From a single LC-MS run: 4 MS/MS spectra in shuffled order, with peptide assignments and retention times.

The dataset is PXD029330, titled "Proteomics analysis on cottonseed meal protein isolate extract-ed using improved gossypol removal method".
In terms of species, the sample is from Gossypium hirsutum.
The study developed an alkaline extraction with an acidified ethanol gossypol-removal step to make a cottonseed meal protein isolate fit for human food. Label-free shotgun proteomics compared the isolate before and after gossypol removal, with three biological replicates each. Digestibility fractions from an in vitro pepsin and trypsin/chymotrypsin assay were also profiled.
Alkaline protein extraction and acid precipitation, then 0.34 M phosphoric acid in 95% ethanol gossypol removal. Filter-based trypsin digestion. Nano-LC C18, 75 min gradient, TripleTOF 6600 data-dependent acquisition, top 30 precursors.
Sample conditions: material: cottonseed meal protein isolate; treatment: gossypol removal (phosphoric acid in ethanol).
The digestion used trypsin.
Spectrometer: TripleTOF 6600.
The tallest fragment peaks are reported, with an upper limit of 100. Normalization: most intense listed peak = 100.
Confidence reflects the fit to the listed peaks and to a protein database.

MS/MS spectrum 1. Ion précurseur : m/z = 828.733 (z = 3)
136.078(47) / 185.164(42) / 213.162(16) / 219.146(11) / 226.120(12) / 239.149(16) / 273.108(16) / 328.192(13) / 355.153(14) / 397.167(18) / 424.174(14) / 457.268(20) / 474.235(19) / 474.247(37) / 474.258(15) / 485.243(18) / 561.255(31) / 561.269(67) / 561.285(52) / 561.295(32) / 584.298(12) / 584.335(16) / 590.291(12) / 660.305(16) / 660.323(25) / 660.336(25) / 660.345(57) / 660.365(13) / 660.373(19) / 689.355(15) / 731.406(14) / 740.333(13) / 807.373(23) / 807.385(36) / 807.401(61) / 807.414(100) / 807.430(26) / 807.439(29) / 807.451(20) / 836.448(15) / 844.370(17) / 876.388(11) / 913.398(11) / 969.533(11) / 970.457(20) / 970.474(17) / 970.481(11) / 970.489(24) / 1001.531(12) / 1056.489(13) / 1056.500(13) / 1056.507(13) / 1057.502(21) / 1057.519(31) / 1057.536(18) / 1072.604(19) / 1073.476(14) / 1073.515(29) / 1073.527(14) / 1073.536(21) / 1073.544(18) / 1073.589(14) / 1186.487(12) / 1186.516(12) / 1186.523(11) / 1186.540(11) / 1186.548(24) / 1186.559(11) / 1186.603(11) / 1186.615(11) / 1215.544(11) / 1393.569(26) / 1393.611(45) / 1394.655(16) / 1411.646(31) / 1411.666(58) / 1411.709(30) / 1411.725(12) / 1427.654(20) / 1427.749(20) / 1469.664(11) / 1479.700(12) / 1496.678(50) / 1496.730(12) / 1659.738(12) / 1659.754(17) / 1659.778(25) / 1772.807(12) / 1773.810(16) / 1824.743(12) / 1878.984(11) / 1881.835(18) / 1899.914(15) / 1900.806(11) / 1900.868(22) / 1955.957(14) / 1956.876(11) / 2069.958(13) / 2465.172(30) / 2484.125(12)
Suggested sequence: [Dimethyl]-LVDEVFNNNPQESYFVSGQNR (confidence 0.90)
Fragment annotation: 136.078 [immonium Y], 474.247 [y4], 561.269 [y5], 584.335 [b5], 660.345 [y6], 731.406 [b6], 807.414 [y7], 970.474 [y8], 1056.489 [y18-NH3²⁺], 1056.500 [b9-NH3], 1057.502 [y9], 1073.527 [b9], 1186.548 [y10], 1394.655 [y12-NH3], 1411.666 [y12], 1427.654 [b12], 1496.678 [b13-H2O], 1659.754 [b14-H2O], 1900.868 [y16]
RT (min): 60.7

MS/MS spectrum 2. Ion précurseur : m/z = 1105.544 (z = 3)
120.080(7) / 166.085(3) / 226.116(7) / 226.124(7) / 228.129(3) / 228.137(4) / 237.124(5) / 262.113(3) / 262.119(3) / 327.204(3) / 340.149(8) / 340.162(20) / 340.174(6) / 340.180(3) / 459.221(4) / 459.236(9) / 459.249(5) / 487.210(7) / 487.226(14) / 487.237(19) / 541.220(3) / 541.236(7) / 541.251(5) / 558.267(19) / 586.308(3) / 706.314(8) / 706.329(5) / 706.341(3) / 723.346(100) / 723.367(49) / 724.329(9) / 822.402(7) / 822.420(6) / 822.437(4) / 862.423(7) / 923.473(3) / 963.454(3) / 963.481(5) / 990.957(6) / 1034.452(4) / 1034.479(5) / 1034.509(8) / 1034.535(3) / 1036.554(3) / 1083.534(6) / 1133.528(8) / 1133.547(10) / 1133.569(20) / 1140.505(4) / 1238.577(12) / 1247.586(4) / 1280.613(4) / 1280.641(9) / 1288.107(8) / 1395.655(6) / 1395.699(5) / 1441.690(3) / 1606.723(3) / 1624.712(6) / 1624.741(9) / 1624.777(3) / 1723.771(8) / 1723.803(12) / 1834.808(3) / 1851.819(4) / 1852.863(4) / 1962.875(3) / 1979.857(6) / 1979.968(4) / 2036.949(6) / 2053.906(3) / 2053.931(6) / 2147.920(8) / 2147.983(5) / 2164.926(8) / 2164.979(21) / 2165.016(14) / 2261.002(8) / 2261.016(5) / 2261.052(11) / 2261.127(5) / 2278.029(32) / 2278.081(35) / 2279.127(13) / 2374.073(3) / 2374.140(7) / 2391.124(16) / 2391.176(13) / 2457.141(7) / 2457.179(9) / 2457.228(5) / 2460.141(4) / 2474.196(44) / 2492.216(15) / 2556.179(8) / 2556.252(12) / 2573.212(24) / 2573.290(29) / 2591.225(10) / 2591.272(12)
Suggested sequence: VQVVNHNGDAVFDDNVEQGQLLTVPQNFAF (confidence 0.99)
Fragment annotation: 120.080 [immonium F], 166.085 [y1], 228.137 [b2], 237.124 [y2], 327.204 [b3], 340.162 [internal PQN], 558.267 [internal PQNFA], 706.314 [y6-NH3], 723.346 [y6], 822.420 [y7], 923.473 [y8], 963.454 [b9], 990.957 [b18²⁺], 1034.509 [b10], 1036.554 [y9], 1133.569 [b11], 1238.577 [b23-NH3²⁺], 1280.641 [b12], 1288.107 [b24-NH3²⁺], 1395.655 [b13], 1606.723 [b15-H2O], 1624.741 [b15], 1723.803 [b16], 1834.808 [b17-H2O], 1852.863 [b17], 1962.875 [b18-H2O], 2147.983 [b20-H2O], 2165.016 [y19-NH3], 2261.052 [b21-H2O], 2374.140 [b22-H2O]
RT (min): 72.3

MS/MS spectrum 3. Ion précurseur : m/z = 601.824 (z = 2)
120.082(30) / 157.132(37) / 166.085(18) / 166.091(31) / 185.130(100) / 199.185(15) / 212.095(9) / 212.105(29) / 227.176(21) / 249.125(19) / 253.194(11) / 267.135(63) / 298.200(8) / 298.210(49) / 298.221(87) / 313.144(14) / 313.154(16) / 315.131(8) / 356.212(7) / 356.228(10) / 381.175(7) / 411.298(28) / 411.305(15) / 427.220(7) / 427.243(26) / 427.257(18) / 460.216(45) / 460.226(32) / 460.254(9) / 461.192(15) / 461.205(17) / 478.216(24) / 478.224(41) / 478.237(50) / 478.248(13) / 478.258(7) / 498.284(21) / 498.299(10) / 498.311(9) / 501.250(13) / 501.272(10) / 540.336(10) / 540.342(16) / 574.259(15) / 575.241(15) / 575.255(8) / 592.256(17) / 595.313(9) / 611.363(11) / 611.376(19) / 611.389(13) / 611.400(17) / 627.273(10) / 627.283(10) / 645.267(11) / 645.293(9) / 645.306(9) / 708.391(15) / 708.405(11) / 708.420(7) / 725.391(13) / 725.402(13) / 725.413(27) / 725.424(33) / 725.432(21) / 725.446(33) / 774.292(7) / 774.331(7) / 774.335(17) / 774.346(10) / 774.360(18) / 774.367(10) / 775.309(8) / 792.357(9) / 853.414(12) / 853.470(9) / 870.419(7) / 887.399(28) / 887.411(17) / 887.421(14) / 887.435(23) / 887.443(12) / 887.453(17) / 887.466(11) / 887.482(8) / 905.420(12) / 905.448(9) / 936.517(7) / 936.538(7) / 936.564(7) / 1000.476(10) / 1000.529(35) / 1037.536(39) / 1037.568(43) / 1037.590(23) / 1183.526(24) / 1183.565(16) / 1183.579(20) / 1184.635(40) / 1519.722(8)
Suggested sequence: IAILEANPNTF (confidence 0.99)
Fragment annotation: 120.082 [immonium F], 157.132 [a2], 166.085 [y1], 185.130 [b2], 249.125 [y2-H2O], 267.135 [y2], 298.210 [b3], 313.154 [internal PNT], 315.131 [internal EAN], 381.175 [y3], 411.298 [b4], 427.257 [internal AILE], 460.216 [y4-H2O], 461.205 [y4-NH3], 478.224 [y4], 540.342 [b5], 574.259 [y5-H2O], 575.241 [y5-NH3], 611.376 [b6], 645.293 [y6-H2O], 708.391 [b7-NH3], 725.424 [b7], 774.346 [y7-H2O], 792.357 [y7], 887.421 [y8-H2O], 905.448 [y8], 936.517 [b9], 1000.529 [y9-H2O], 1037.568 [b10]
RT (min): 60.3

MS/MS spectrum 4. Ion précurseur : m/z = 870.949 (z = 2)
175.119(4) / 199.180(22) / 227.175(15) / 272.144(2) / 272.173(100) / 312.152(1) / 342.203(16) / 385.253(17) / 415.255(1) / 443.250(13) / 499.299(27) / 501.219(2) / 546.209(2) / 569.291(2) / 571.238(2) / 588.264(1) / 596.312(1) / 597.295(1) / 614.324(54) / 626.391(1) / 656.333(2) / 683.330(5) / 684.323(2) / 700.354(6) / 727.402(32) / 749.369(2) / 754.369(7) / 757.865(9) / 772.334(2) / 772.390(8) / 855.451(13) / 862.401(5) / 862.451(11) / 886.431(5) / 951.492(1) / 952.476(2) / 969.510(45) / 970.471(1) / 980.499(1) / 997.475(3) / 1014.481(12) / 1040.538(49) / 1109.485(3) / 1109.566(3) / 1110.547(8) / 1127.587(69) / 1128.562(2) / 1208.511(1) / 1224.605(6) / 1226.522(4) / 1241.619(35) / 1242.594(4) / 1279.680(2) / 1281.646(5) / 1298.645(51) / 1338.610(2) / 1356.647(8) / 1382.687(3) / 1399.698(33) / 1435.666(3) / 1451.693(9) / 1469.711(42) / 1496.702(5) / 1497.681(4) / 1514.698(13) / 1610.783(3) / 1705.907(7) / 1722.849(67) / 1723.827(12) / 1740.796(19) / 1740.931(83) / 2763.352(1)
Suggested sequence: LLDTGNSANQLDNIPR (confidence 0.99)
Fragment annotation: 175.119 [y1], 199.180 [a2], 227.175 [b2], 272.173 [y2], 342.203 [b3], 385.253 [y3], 415.255 [a4], 443.250 [b4], 499.299 [y4], 596.312 [b6-H2O], 597.295 [b6-NH3], 614.324 [b6], 683.330 [b7-H2O], 684.323 [b7-NH3], 700.354 [y13²⁺], 727.402 [y6], 754.369 [b8-H2O], 757.865 [y14²⁺], 772.390 [b8], 855.451 [y7], 862.451 [precursor-NH3²⁺], 886.431 [b9], 951.492 [y8-H2O], 952.476 [y8-NH3], 969.510 [y8], 997.475 [b10-NH3], 1014.481 [b10], 1040.538 [y9], 1109.566 [b11-H2O], 1110.547 [b11-NH3], 1127.587 [b11], 1224.605 [b12-H2O], 1241.619 [y11], 1242.594 [b12], 1298.645 [y12], 1338.610 [b13-H2O], 1356.647 [b13], 1382.687 [y13-NH3], 1399.698 [y13], 1451.693 [b14-H2O], 1469.711 [b14], 1496.702 [y14-H2O], 1497.681 [y14-NH3], 1514.698 [y14], 1610.783 [y15-NH3]
RT (min): 45.1